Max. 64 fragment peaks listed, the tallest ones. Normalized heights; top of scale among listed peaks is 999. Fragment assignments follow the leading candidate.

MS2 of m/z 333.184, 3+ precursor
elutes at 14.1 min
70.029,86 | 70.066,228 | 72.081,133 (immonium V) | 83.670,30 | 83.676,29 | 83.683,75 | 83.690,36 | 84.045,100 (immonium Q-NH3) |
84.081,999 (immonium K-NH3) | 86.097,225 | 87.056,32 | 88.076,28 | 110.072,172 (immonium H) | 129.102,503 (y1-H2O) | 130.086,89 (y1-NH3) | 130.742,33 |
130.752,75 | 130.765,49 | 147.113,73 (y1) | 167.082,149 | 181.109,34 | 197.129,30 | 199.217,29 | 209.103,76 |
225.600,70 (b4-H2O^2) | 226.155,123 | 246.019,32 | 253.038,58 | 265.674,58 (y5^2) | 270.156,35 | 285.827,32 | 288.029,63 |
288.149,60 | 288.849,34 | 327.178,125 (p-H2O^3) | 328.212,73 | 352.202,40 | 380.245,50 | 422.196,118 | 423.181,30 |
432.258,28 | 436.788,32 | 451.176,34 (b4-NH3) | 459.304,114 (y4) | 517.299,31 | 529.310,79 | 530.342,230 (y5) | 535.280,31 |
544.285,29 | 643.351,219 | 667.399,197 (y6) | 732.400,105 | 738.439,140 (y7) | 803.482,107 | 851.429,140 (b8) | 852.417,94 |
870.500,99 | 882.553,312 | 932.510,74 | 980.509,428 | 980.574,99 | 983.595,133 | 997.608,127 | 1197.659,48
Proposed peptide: QMAHAVRGK (confidence 99%)
Bonds covered: 5 of 8 | Precursor neutral mass: 996.530 Da

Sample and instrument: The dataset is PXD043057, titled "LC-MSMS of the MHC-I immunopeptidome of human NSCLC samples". Sample origin: Homo sapiens. Digestion: none; peptides measured without protease treatment. Measured on orbitrap.